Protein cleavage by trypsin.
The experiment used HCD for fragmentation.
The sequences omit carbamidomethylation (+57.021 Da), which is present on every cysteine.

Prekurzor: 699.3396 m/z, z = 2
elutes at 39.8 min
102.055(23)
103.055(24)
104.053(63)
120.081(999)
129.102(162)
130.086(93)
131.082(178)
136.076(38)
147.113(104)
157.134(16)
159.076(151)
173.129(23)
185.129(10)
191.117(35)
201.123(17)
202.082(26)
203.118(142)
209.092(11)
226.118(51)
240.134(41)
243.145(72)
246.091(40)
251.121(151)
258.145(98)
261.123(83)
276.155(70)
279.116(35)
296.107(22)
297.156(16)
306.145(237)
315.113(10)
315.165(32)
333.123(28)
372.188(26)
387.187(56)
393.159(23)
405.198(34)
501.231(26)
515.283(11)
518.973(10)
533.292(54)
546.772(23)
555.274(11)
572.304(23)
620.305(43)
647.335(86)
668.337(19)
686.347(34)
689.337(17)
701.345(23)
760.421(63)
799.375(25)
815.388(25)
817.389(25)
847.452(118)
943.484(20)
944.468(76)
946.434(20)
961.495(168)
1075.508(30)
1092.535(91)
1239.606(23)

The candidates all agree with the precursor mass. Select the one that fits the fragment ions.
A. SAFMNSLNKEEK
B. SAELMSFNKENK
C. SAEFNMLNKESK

SAFMNSLNKEEK, option A. Ion types: b and y; matched: 14 for A, 4 for B and 4 for C.

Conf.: 99%
Assigned peaks:
102.055	immonium E
104.053	immonium M
120.081	immonium F
129.102	y1-H2O
130.086	y1-NH3
131.082	a2
147.113	y1
159.076	b2
173.129	internal SL-CO
201.123	internal SL
202.082	internal NS
243.145	internal NK
246.091	internal MN
251.121	internal FM-CO
258.145	y2-H2O
276.155	y2
279.116	internal FM
297.156	internal NSL-H2O
306.145	b3
315.113	internal MNS-H2O
315.165	internal NSL
333.123	internal MNS
372.188	internal NKE
387.187	y3-H2O
393.159	internal FMN
405.198	y3
501.231	internal NKEE
515.283	y4-H2O
533.292	y4
546.772	y9^2
620.305	y10^2
647.335	y5
760.421	y6
847.452	y7
943.484	y8-H2O
944.468	y8-NH3
961.495	y8
1075.508	y9-NH3
1092.535	y9
1239.606	y10